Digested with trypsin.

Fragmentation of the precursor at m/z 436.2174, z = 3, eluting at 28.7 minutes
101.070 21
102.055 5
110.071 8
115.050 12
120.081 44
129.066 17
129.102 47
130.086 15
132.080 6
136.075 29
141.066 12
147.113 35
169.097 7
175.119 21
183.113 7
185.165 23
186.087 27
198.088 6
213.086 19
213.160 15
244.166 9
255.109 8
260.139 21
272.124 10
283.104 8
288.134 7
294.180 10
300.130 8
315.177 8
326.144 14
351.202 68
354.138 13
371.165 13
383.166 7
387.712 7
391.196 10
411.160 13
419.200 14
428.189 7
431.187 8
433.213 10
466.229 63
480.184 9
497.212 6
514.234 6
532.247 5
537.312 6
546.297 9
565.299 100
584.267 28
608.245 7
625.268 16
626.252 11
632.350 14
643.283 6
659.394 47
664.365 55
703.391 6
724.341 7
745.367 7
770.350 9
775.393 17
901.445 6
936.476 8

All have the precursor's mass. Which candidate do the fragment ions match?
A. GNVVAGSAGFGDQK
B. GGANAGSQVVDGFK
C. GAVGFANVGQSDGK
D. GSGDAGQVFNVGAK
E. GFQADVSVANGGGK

Choose B, GGANAGSQVVDGFK.

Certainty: firm
Peak assignments: y5 565.299; y3 351.202; y4 466.229; y6 664.365; y1-18 129.102; Imm-F 120.081; y1 147.113; b3 186.087; Imm-Q 101.070; int. GA 129.066; y7-17 775.393; b8-18 625.268; y1-17 130.086; b5 371.165; b5-17 354.138; b6-17 411.160; b2 115.050; b8-17 626.252; y2 294.180; int. VDG 272.124; y9 936.476; b4 300.130; b4-17 283.104; b6 428.189; b9-18 724.341; y7-18^2 387.712; b8 643.283; b7-18 497.212